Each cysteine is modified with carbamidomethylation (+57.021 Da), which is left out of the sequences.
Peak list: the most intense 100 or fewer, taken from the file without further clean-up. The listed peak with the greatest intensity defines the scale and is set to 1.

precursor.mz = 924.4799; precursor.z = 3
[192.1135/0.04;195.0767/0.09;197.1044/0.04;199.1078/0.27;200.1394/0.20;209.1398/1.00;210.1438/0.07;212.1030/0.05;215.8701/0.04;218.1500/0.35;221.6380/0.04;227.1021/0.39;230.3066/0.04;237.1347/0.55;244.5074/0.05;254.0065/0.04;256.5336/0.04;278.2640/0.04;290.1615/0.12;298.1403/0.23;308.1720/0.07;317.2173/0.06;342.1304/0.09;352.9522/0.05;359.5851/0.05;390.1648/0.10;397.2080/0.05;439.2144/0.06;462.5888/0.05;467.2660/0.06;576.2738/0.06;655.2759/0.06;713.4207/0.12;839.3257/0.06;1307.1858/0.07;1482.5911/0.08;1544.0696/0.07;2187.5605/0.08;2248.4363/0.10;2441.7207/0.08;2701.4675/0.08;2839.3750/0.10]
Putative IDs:
* HVAMHVAAAKPEYVNPEDVPAEVVAK	0.90
PTMs: none; Bond coverage: 7 of 25; Source protein: Elongation factor Ts (tsf, A0ABD4QSC8); Precursor neutral mass: 2770.418 Da; Stretches of unproven order: H1-V2, V6-V19, P20-V23, A25-K26
Explained peaks:
199.1078 → PE-CO internal
200.1394 → y2-H2O
209.1398 → a2
210.1438 → a2 13C
212.1030 → NP internal
218.1500 → y2
227.1021 → PE internal
237.1347 → b2
290.1615 → b3-H2O
298.1403 → PAE internal
308.1720 → b3
317.2173 → y3
342.1304 → PED internal
390.1648 → PEY internal
397.2080 → VPAE internal
439.2144 → b4
576.2738 → b5
713.4207 → y7

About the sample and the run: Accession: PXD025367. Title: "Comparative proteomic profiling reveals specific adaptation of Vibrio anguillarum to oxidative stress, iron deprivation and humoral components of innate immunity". The analysed material came from Vibrio anguillarum. Digestion protease: trypsin. Fragmentation by HCD; spectra measured on Q Exactive.